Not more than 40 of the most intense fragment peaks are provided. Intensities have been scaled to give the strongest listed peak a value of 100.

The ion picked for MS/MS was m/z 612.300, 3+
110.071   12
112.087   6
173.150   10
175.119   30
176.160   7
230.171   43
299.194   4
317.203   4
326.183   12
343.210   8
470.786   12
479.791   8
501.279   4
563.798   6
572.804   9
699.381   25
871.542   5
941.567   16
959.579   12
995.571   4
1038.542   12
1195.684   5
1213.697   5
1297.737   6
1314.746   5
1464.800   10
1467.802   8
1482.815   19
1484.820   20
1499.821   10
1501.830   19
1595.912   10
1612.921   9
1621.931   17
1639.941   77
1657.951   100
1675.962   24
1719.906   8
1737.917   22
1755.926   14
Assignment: (tmt)-SQS(ph)K(tmt)S(ph)PTGTPAR
Conf.: fair
Next best: (tmt)-S(ph)QSK(tmt)S(ph)PTGTPAR, speculative
The doubt is over which residue is modified.
From protein: Transformer-2 protein homolog alpha (TRA2A, Q13595)
Protein positions: 16-27
Fragment matches (best match):
- 175.119: y1 +R
- 343.210: y3 +PA
- 501.279: y5 +GT
- 699.381: y7 +PT
- 317.203: b1 +(tmt)-S
- 326.183: y3-NH3
- 871.542: b4-H3PO4
- 1038.542: b5-H3PO4
- 112.087: immonium R-NH3
- 230.171: intact tag

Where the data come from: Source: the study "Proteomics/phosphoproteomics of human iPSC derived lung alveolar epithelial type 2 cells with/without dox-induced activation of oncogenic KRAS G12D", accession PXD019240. Species sampled: Homo sapiens. Digestion protease: trypsin. Acquisition was done on Q Exactive HF-X. Peaks come from MaxQuant's processed lists, in which most multiply charged fragments are given as 1+.